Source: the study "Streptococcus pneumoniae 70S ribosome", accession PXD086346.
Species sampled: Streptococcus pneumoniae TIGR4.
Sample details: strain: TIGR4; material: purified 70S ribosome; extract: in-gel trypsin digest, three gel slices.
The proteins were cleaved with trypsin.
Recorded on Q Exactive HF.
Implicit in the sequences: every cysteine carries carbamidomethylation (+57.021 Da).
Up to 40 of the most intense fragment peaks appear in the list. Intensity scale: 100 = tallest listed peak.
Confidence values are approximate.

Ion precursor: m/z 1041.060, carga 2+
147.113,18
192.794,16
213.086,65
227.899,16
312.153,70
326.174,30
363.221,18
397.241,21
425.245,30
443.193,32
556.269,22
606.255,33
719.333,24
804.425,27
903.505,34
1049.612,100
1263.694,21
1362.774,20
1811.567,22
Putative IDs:
- IPDVMYVVDPHKEQIAVK (prob. 90%)
Chemical formula: C95H153N23O27S
Monoisotopic mass: 2080.1027 Da
Protein: Small ribosomal subunit protein uS2 (rpsB, Q97N56)
Location: 157-174
Taxon: Streptococcus pneumoniae
Neutral mass: 2080.105 Da
Stretches of unproven order: I1-D3, V8-D9, P10-V17
Fragment ions: y9 1049.612 | int(PDV) 312.153 | int(PD) 213.086 | int(PDVMY) 606.255 | int(PDVM) 443.193 | b4 425.245 | b3 326.174 | b6 719.333 | b5 556.269 | y11 1263.694 | y12 1362.774 | y1 147.113